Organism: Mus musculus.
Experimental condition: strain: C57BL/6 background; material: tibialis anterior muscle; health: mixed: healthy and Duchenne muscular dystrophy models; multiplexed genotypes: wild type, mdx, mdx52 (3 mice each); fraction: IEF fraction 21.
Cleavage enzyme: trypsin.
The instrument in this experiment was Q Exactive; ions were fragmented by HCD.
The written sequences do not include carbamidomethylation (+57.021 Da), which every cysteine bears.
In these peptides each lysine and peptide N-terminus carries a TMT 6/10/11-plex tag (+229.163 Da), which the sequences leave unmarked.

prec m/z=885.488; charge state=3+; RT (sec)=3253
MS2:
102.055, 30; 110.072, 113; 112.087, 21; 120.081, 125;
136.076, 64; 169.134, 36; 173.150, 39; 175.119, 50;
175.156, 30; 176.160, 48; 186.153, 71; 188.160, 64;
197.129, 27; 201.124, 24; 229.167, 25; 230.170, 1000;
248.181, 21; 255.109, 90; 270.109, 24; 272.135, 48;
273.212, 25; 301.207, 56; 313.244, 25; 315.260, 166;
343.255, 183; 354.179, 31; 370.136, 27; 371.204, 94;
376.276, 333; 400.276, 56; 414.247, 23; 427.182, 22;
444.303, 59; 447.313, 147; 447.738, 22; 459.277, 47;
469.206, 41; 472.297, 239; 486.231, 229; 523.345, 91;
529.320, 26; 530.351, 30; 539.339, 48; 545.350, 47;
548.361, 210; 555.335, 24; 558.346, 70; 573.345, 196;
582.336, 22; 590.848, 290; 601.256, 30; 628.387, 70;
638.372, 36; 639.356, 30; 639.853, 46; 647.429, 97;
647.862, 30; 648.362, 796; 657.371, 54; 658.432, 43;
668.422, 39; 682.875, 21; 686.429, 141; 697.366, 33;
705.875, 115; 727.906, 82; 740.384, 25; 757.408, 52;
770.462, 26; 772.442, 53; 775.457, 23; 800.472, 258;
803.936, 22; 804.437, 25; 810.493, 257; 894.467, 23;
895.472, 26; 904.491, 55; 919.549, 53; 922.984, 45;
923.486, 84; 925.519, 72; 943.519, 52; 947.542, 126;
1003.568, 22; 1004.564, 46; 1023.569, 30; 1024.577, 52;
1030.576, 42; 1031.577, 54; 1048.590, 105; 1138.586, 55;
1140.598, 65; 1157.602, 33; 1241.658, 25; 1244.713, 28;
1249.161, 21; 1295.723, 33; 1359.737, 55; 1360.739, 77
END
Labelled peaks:
mz,ion
376.276,y1 +K
447.313,y2 +A
548.361,y3 +T
647.429,y4 +V
810.493,y5 +Y
925.519,y6 +D
590.848,y8++ +RV
1295.723,y9 +D
648.362,y9++
705.875,y10++ +D
803.936,y12++ +PV
343.255,b1 +I
472.297,b2 +E
573.345,b3 +T
686.429,b4 +L
800.472,b5 +N
947.542,b6 +F
1048.590,b7 +T
1244.713,b9 +PV
1359.737,b10 +D
922.984,b14++
530.351,y3-H2O
582.336,y8-NH3++
639.356,y9-H2O++
639.853,y9-NH3++
697.366,y10-NH3++
555.335,b3-H2O
668.422,b4-H2O
1030.576,b7-H2O
315.260,a1
444.303,a2
545.350,a3
658.432,a4
919.549,a6
169.134,internal-PV-CO
197.129,internal-PV
201.124,internal-VT
272.135,internal-DR
371.204,internal-DRV
427.182,internal-PVDD
486.231,internal-VDDR
102.055,immonium E
112.087,immonium R-NH3
120.081,immonium F
136.076,immonium Y
230.170,whole tag
804.437,y12++ isotope
923.486,b14++ isotope
1031.577,b7-H2O isotope
1360.739,b10 isotope
Ranking:
1. IETLNFTPVDDRVDYVTAK (prob. 99%)
Calculated monoisotopic mass: 2653.4369 Da
Matched intensity: 74%
Cleavages seen: 16 of 18
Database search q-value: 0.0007
Protein: Nebulin (Neb, A0A571BF58)
Location: 4875-4893
Organism: Mus musculus